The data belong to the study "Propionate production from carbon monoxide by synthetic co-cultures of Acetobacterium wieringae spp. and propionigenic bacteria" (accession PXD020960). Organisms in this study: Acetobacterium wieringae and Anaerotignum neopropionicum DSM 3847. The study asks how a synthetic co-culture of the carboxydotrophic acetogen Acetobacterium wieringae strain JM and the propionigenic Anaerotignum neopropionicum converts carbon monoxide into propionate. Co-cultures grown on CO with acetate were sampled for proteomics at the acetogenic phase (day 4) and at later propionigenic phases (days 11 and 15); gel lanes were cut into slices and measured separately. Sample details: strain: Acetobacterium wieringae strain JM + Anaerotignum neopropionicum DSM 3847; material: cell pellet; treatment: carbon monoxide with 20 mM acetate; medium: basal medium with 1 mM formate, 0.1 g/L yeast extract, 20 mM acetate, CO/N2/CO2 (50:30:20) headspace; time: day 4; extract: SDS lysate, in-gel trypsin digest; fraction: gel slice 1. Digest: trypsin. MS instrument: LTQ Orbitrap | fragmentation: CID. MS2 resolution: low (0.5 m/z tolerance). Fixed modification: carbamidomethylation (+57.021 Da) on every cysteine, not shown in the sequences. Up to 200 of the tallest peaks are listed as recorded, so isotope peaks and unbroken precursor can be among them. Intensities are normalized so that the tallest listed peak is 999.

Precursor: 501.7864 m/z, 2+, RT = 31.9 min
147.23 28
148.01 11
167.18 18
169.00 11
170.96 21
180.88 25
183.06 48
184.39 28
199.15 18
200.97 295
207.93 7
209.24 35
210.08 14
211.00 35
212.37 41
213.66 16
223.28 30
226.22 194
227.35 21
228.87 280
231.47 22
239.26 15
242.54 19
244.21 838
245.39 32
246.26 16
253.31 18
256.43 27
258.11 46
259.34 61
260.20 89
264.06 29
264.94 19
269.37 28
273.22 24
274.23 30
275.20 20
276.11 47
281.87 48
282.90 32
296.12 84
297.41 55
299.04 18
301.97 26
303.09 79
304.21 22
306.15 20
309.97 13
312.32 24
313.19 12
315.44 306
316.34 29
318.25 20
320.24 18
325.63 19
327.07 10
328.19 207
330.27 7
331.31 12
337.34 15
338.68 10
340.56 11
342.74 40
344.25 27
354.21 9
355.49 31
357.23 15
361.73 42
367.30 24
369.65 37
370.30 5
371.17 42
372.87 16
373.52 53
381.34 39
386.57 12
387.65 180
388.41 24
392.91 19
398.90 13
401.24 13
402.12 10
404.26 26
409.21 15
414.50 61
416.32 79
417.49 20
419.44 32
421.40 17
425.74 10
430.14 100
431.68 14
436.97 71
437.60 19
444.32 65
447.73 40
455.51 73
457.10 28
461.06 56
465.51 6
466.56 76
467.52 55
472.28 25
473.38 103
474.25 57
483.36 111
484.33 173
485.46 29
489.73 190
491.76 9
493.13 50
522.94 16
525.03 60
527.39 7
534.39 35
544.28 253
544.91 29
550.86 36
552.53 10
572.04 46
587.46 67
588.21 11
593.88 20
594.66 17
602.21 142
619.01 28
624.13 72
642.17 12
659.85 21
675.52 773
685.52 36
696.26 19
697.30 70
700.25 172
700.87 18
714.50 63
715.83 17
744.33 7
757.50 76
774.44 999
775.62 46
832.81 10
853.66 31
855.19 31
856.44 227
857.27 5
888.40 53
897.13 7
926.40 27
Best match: DLVMQLGVK
Match probability: 0.99
Mods: none | Monoisotopic mass: 1001.5580 Da | Intensity explained: 39% | Bonds covered: 6 of 8 | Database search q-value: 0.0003 | Precursor neutral mass: 1001.558 Da | Residues the ladder does not order: D1-L2, G7-V8
Marked peaks: y7 = 774.44, y6 = 675.52, a2 = 200.97, b2 = 228.87, y5 = 544.28, b8 = 856.44, b3 = 328.19, y7 2+ = 387.65, b6 = 700.25, y3 = 303.09, y4 = 416.32, y7 M+1 = 775.62, b2-H2O = 211.00, y1 = 147.23, y4 M+1 = 417.49, b8 M+1 = 857.27